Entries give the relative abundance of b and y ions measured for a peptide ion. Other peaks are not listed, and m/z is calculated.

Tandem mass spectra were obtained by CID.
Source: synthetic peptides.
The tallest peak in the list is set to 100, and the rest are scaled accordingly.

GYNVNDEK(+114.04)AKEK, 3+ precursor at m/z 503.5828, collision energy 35
(221.09 13) (b2); (335.14 5) (b3);
(359.22 1) (y5 2+); (423.74 4) (y6 2+);
(434.20 4) (b4); (481.25 3) (y7 2+);
(538.27 39) (y8 2+); (587.81 49) (y9 2+);
(644.83 100) (y10 2+)

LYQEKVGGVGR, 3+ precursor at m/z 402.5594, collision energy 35
(175.12 1) (y1); (223.13 1) (y5 2+);
(232.14 2) (y2); (272.66 3) (y6 2+);
(277.15 27) (b2); (331.21 2) (y3);
(336.71 4) (y7 2+); (381.21 9) (b6 2+);
(388.23 5) (y4); (445.25 13) (y5);
(465.26 100) (y9 2+); (487.77 1) (b9 2+);
(534.26 2) (b4); (544.32 3) (y6);
(546.79 43) (y10 2+); (662.35 2) (b5)

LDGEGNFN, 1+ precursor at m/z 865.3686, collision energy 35
(280.13 4) (y2); (394.17 2) (y3);
(415.18 6) (b4); (451.19 11) (y4);
(472.20 2) (b5); (580.24 5) (y5);
(586.25 24) (b6); (637.26 50) (y6);
(733.32 100) (b7); (752.28 7) (y7)

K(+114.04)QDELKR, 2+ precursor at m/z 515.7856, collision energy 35
(175.12 13) (y1); (273.17 2) (y4 2+);
(303.21 9) (y2); (308.14 2) (b4 2+);
(330.69 3) (y5 2+); (364.68 2) (b5 2+);
(371.20 10) (b2); (394.72 5) (y6 2+);
(416.30 14) (y3); (428.73 5) (b6 2+);
(486.23 100) (b3); (545.34 26) (y4);
(615.27 11) (b4); (660.37 44) (y5);
(728.36 10) (b5); (788.43 10) (y6);
(856.45 8) (b6)

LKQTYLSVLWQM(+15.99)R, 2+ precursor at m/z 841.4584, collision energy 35
(242.19 3) (b2); (322.15 5) (y2);
(370.24 16) (b3); (450.21 22) (y3);
(471.29 10) (b4); (606.32 4) (y9 2+);
(616.86 13) (b10 2+); (634.36 34) (b5);
(636.29 93) (y4); (656.84 3) (y10 2+);
(680.88 2) (b11 2+); (720.87 6) (y11 2+);
(747.44 50) (b6); (749.38 91) (y5);
(754.40 2) (b12 2+); (784.92 39) (y12 2+);
(834.47 7) (b7); (848.44 15) (y6);
(933.54 44) (b8); (935.48 100) (y7);
(1046.62 64) (b9); (1048.56 85) (y8);
(1211.62 38) (y9); (1232.70 29) (b10);
(1312.67 40) (y10); (1360.76 10) (b11);
(1440.73 38) (y11); (1507.80 7) (b12)

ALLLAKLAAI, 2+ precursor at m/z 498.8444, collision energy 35
(185.13 27) (b2); (203.14 32) (y2);
(274.18 4) (y3); (298.21 49) (b3);
(387.26 8) (y4); (397.78 4) (b8 2+);
(406.78 55) (y8 2+); (411.30 46) (b4);
(433.30 24) (b9 2+); (463.33 4) (y9 2+);
(482.33 35) (b5); (515.36 35) (y5);
(586.39 100) (y6); (610.43 8) (b6);
(699.48 84) (y7); (723.51 12) (b7);
(794.55 88) (b8); (812.56 66) (y8);
(865.59 89) (b9)

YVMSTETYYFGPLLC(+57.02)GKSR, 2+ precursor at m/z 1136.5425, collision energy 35
(394.18 4) (b3); (447.27 7) (y4);
(607.30 13) (y5); (649.34 4) (y11 2+);
(711.30 4) (b6); (720.38 13) (y6);
(781.40 4) (y13 2+); (812.35 5) (b7);
(833.47 9) (y7); (845.92 5) (y14 2+);
(896.44 4) (y15 2+); (930.52 42) (y8);
(939.96 15) (y16 2+); (975.41 9) (b8);
(987.54 100) (y9); (1005.48 36) (y17 2+);
(1049.49 4) (b18 2+); (1055.01 4) (y18 2+);
(1285.54 2) (b10); (1297.67 65) (y11);
(1342.57 2) (b11); (1460.74 29) (y12);
(1561.78 31) (y13); (1665.79 2) (b14);
(1690.83 9) (y14); (1791.87 4) (y15);
(1878.91 4) (y16)

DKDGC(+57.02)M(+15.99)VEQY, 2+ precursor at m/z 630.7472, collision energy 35
(182.08 3) (y1); (244.13 5) (b2);
(310.14 16) (y2); (359.16 2) (b3);
(411.66 2) (b7 2+); (416.18 2) (b4);
(439.18 8) (y3); (476.18 11) (b8 2+);
(538.25 6) (y4); (540.21 100) (b9 2+);
(573.23 2) (y9 2+); (576.21 9) (b5);
(685.29 4) (y5); (723.24 10) (b6);
(822.31 41) (b7); (845.32 4) (y6);
(902.34 2) (y7); (951.35 50) (b8);
(1017.37 15) (y8); (1079.41 20) (b9)

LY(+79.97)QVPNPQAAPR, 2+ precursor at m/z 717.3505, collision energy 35
(272.17 5) (y2); (343.21 5) (y3);
(357.12 5) (b2); (414.25 3) (y4);
(485.18 27) (b3); (584.25 56) (b4);
(639.36 12) (y6); (681.30 2) (b5);
(753.40 3) (y7); (795.34 6) (b6);
(850.45 100) (y8); (949.52 7) (y9);
(1020.46 2) (b8); (1077.58 4) (y10);
(1091.49 6) (b9); (1162.53 8) (b10)

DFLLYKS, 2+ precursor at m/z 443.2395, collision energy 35
(234.14 5) (y2); (263.10 36) (b2);
(312.19 2) (y5 2+); (376.19 37) (b3);
(385.73 2) (y6 2+); (390.72 100) (b6 2+);
(397.21 30) (y3); (489.27 26) (b4);
(510.29 43) (y4); (623.38 50) (y5);
(652.33 26) (b5); (780.43 40) (b6)

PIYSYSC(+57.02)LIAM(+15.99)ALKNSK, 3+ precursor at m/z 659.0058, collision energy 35
(211.14 3) (b2); (374.21 1) (b3);
(676.36 3) (y12 2+); (757.89 5) (y13 2+);
(801.40 13) (y14 2+); (878.48 2) (y8);
(882.94 100) (y15 2+); (939.48 8) (y16 2+)